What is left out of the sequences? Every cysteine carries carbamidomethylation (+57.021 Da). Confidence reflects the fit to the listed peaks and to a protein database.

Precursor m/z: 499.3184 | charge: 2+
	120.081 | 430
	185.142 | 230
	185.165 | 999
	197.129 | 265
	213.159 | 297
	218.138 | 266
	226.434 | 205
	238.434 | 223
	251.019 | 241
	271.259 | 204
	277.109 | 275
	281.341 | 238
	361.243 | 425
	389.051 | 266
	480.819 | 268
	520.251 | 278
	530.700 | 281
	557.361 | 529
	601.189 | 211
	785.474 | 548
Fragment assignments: 361.243 y(3) | 557.361 y(5) | 785.474 y(7) | 213.159 b(2) | 185.165 a(2) | 197.129 int(PV)
Leading candidate: VLDLPVLTK
Confidence: very likely, 90%
Calculated mass: 996.6219 Da
Backbone bonds with an ion: 3 of 8
From protein: FAD-binding domain-containing protein (LOC112280063, A0A2K1KTL8)
Neutral mass: 996.622 Da
Order not fixed by the main ion series: V1-L2, D3-L4, P5-V6, L7-K9

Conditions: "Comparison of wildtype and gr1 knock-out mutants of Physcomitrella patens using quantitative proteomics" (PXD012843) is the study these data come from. Species sampled: Physcomitrium patens. Sample conditions: material: protonema; treatment: high light; time: 1 h; mixed genotypes: wild type background (plastid roGFP2 sensor line) and gr1 knockout. The protease used was trypsin. Spectra from Q Exactive, fragmentation method HCD.